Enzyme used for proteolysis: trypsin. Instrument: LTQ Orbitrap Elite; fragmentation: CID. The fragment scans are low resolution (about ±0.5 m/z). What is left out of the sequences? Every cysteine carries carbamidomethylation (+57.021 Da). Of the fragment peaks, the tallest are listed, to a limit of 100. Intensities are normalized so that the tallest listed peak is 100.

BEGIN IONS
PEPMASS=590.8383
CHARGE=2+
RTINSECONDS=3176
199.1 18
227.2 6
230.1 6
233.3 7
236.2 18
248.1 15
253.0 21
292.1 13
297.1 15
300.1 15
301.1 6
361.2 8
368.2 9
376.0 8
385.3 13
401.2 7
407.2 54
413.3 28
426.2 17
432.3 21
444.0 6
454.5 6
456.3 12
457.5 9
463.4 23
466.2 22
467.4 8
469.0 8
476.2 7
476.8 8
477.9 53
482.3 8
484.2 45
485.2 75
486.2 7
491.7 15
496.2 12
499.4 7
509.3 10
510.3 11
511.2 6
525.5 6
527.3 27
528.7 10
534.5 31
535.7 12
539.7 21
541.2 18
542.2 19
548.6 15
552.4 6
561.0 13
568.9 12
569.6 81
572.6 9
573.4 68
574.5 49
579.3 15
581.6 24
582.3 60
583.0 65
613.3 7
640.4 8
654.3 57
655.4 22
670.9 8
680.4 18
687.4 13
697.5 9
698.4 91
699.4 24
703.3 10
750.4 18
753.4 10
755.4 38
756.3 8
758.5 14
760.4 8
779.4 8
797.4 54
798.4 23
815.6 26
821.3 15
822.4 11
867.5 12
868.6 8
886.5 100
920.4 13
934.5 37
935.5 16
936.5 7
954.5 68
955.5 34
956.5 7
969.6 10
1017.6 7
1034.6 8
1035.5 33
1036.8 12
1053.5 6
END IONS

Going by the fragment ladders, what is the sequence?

Converting the precursor at m/z 590.8383 (2+) to neutral mass gives 1179.662 Da.

y ladder (C-terminus first), start = water + proton (19.018):
y? 426.2: +407.2 = a stretch that the mass alone does not identify
y? 541.2: +115.0 = D
y? 654.3: +113.1 = L/I
y? 753.4: +99.1 = V
y? 867.5: +114.1 = N
y? 954.5: +87.0 = S
Taking the last y ion from MH+ leaves 226.2 = a gap, perhaps E + P, or L/I + L/I

The b ions, taken from the N-terminus, build up from a proton (1.007):
b2 227.2: +226.2 = a gap, perhaps E + P, or L/I + L/I
b? 527.3: +300.1 = a gap, perhaps H + Y, or N + W
b? 640.4: +113.1 = L/I
b? 755.4: +115.0 = D
b? 1034.6: +279.2 = a stretch that the mass alone does not identify
How far from the last b ion to MH+ minus water? 128.1 = K/Q

Reading, N- to C-terminus: [226.2]SNVLD[279.2](K/Q) (unresolved stretches are given as masses). L is written for L/I.

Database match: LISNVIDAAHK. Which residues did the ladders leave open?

226.2: LI, 226.168 by calculation
279.2: AAH, 279.133 by calculation
Calculated mass 1179.661 Da; observed 1179.662 Da.

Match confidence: confident
Annotated peaks: 954.5 -> y(9) | 582.3 -> p-H2O++ | 654.3 -> y(6) | 477.9 -> y(9)++ | 755.4 -> b(7) | 955.5 -> y(9) isotope | 534.5 -> y(10)++ | 527.3 -> b(5) | 655.4 -> y(6) isotope | 541.2 -> y(5) | 199.1 -> a(2) | 426.2 -> y(4) | 867.5 -> y(8) | 510.3 -> b(5)-NH3 | 753.4 -> y(7) | 509.3 -> b(5)-H2O | 756.3 -> b(7) isotope | 1034.6 -> b(10) | 640.4 -> b(6) | 868.6 -> y(8) isotope | 1017.6 -> b(10)-NH3 | 499.4 -> a(5) | 227.2 -> b(2)